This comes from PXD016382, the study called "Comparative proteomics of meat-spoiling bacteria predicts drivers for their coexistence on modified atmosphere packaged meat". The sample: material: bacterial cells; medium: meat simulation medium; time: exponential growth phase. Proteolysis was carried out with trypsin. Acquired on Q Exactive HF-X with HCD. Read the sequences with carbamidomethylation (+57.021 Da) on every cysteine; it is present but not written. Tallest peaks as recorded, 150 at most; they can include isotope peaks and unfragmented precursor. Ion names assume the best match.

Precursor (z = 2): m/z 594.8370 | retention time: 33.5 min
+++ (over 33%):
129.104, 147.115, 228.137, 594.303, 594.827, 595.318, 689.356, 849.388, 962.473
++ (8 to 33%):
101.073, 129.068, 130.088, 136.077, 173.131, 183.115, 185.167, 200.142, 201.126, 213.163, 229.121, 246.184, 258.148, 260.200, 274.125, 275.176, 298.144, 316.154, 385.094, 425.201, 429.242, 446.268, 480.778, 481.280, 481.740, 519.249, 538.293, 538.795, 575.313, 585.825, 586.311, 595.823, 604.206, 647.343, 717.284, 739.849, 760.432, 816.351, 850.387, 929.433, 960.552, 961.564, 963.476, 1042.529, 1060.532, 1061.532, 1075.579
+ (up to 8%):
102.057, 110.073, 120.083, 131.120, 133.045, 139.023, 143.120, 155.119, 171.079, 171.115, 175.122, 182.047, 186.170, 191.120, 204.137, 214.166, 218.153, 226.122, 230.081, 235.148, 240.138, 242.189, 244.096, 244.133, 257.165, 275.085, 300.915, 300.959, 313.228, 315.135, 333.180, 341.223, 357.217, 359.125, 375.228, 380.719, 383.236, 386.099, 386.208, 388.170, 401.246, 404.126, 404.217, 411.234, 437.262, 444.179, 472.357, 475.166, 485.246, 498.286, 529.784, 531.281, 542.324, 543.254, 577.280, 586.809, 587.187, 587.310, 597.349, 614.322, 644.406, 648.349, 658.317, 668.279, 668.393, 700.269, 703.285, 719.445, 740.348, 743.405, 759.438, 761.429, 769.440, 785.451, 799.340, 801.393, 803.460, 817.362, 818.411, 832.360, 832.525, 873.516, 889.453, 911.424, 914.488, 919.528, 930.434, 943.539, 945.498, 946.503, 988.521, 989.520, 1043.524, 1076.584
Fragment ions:
129.104,y1-H2O
147.115,y1
480.778,y8++
201.126,a2
538.293,y9++
130.088,y1-NH3
229.121,b2
760.432,y6
316.154,b3
647.343,y5
960.552,y8
1075.579,y9
519.249,y4
481.280,y8++ iso1
101.073,Q immonium
585.825,p-H2O++
538.795,y9++ iso1
298.144,b3-H2O
429.242,b4
258.148,y2-NH3
961.564,y8 iso1
275.176,y2
411.234,b4-H2O
873.516,y7
386.208,y3-H2O
761.429,y6 iso1
357.217,internal LKD
404.217,y3
257.165,y2-H2O
1076.584,y9 iso1
648.349,y5 iso1
785.451,b7
914.488,b8
529.784,y9-NH3++
401.246,a4
743.405,y6-NH3
102.057,E immonium
437.262,y7++
380.719,y6++
542.324,b5
Best hit: IDSLLKDEQK
Confidence in the match: 0.99
Chemical formula: C51H89N13O19; Calculated mass: 1187.6398 Da; Error: +16.5 ppm; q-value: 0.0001; Protein: PBP1A family penicillin-binding protein (RAK27_15570, A0AAW9JZI9); Position in protein: 414-423